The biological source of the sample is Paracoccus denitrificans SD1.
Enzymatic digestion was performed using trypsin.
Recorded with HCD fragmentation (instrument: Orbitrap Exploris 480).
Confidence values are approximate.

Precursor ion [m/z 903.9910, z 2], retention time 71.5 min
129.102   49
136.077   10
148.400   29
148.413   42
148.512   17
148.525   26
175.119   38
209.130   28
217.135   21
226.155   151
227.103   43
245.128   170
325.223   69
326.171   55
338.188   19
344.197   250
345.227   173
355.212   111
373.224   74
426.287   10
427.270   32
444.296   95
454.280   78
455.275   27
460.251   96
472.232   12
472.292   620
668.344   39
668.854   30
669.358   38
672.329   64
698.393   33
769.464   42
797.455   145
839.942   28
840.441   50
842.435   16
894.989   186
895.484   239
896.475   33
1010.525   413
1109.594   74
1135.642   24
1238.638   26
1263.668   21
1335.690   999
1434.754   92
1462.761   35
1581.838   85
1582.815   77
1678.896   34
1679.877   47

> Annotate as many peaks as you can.
175.119 → y1 +R
345.227 → y3 +LG
460.251 → y4 +D
672.329 → y6 +PD
842.435 → y8 +GL
1010.525 → y10 +PA
1109.594 → y11 +V
1238.638 → y12 +E
1335.690 → y13 +P
668.344 → y13++
1434.754 → y14 +V
1581.838 → y15 +F
839.942 → y16++ +P
226.155 → b2 +KP
373.224 → b3 +F
472.292 → b4 +V
698.393 → b6 +PE
797.455 → b7 +V
1135.642 → b11
1462.761 → b14 +PDD
209.130 → b2-NH3
355.212 → b3-H2O
454.280 → b4-H2O
444.296 → a4
769.464 → a7
894.989 → precursor-H2O++
895.484 → precursor-NH3++
217.135 → internal PF-CO
227.103 → internal PE
245.128 → internal PF
326.171 → internal VPE
344.197 → internal PFV
669.358 → internal PFVPEV
840.441 → y16++ isotope

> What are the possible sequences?
KPFVPEVPAGLPDDLGR [very strong]

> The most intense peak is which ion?
That's y13 at m/z 1335.690, in other words the last 13 residues (PEVPAGLPDDLGR), charge 1+.

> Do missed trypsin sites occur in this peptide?
Missed sites: 0.